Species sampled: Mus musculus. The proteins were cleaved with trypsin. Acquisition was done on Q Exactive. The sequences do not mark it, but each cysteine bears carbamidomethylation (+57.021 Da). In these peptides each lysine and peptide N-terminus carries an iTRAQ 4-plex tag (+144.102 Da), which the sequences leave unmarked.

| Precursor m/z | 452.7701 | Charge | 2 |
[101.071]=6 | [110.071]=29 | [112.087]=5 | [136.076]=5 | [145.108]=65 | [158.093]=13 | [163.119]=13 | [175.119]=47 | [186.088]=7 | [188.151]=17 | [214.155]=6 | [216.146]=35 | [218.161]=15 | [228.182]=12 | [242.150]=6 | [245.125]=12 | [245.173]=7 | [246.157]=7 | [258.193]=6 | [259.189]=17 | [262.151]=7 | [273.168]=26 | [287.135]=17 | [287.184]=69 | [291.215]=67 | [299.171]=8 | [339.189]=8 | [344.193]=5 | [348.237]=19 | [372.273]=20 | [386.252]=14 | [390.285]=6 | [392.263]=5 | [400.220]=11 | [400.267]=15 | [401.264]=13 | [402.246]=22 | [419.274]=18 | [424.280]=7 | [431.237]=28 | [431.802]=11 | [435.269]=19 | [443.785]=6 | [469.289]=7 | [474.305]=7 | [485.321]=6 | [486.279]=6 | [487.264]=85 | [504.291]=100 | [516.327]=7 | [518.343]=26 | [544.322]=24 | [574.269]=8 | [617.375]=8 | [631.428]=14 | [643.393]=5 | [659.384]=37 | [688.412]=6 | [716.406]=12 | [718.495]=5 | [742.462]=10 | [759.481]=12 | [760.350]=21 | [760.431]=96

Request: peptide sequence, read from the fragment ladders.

Given a precursor m/z of 452.7701 and a charge of 2+, the neutral mass equals 903.526 Da.

y ladder (C-terminus first), start = water + proton (19.018):
y1 175.119: +156.101 = R
y2 262.151: +87.032 = S
y4 474.305: +212.154 = tentatively L/I + V, order unknown
y6 659.384: +185.079 = tentatively A + N, or G + Q, order unknown
Whole peptide (MH+) minus the last y ion: 245.15 = T with the terminal +144.10

The b series is read from the N-terminus and starts from a proton (1.007):
b1 246.157: +245.150 = T with the terminal +144.10
b3 431.237: +185.080 = tentatively A + N, or G + Q, order unknown
b4 544.322: +113.085 = L/I
b5 643.393: +99.071 = V
Interval from the last b ion to the full peptide (MH+ less H2O): 243.13 = tentatively R + S, order unknown

That gives T(185.080 Da)LVSR; these steps do not settle the rest. Read L as L or I.

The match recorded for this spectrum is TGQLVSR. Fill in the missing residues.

Gap 185.080 -> GQ (185.080)
The whole peptide comes to 903.526 Da, against 903.526 measured.

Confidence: 99%
Peaks accounted for:
- cleaved tag, 145.108
- y1, 175.119
- y6, 659.384
- b3, 431.237
- b4, 544.322
- a1, 218.161
- y1-NH3, 158.093
- y2-NH3, 245.125
- y4, 474.305
- b1, 246.157
- y2, 262.151
- a4, 516.327
- Imm-Q, 101.071
- b5, 643.393
- Imm-R-NH3, 112.087
- y3-NH3, 344.193